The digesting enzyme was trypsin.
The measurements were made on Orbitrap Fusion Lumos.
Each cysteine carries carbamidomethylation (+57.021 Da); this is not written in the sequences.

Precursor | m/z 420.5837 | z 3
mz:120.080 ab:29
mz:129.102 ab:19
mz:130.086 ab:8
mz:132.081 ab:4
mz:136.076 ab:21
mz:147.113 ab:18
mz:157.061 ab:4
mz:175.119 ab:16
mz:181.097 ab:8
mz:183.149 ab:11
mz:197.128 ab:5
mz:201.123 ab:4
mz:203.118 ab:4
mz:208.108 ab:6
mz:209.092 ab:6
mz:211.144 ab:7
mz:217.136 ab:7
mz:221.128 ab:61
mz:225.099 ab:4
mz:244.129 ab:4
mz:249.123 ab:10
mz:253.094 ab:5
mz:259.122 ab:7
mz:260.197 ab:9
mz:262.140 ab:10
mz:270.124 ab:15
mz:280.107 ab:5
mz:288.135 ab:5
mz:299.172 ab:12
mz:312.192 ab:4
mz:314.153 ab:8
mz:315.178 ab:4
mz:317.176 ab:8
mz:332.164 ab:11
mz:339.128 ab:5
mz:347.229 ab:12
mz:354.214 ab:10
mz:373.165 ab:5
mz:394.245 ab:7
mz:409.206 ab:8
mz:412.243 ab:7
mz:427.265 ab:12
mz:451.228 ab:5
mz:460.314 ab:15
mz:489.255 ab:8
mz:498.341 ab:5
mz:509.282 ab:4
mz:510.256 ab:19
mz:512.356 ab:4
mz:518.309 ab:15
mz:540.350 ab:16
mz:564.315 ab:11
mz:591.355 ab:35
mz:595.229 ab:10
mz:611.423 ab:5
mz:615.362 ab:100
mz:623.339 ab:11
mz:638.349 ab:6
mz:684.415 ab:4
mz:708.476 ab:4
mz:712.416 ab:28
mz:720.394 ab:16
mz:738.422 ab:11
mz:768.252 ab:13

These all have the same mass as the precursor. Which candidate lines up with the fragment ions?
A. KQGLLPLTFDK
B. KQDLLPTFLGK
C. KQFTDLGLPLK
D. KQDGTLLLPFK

Best fit: A

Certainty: 0.99
Annotated peaks: 120.080 (b2-H2O++), 129.102 (y1-H2O), 130.086 (y1-NH3), 147.113 (y1), 244.129 (y2-H2O), 262.140 (y2), 409.206 (y3), 427.265 (b4), 510.256 (y4), 512.356 (a5), 540.350 (b5), 623.339 (y5), 720.394 (y6)
Likely interfering peptide: TFMLSIK [z=2] - 249.123 (b2), 260.197 (y2), 347.229 (y3), 460.314 (y4), 591.355 (y5), 738.422 (y6)